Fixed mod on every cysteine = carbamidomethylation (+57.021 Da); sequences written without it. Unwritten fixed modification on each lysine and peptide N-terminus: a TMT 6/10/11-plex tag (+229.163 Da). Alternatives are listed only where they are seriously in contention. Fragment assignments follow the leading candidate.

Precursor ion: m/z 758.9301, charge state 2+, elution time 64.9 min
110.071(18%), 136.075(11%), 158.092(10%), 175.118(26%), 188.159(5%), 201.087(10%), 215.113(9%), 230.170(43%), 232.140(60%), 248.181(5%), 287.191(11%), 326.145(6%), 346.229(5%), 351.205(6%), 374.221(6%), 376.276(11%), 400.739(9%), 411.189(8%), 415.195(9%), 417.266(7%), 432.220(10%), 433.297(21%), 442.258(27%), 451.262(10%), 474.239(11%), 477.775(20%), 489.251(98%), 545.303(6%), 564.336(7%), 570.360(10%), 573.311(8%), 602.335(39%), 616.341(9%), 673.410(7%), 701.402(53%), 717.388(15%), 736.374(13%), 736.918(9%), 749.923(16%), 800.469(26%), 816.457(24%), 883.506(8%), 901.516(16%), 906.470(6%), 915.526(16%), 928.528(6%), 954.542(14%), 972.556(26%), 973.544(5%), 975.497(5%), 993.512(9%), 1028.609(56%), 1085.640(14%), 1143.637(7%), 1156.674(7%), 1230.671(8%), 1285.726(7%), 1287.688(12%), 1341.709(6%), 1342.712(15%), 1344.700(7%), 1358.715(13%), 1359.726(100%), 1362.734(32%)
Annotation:
175.118,y1 +R
816.457,y7
1143.637,y10 +LDV
1230.671,y11 +S
287.191,b1 +G
374.221,b2 +S
602.335,b4 +LD
701.402,b5 +V
915.526,b7 +TL
158.092,y1-NH3
346.229,a2
673.410,a5
749.923,prec-H2O++
230.170,intact tag
Hits:
1. GSLDVTLTQPTR - 50%
2. GSDLVTLTQPTR - 45%
The peaks leave doubt about the order of one residue pair.
Measured neutral mass: 1515.846 Da

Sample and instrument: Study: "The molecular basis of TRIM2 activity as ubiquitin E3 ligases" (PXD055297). The study's record names Homo sapiens and Mus musculus. Conditions of this sample: method: TMT isobaric labelling, high pH reversed-phase fractionation, nanoLC-MS/MS DDA; fraction: fraction 10. The protein sample was treated with trypsin for digestion. The spectra were recorded with HCD fragmentation.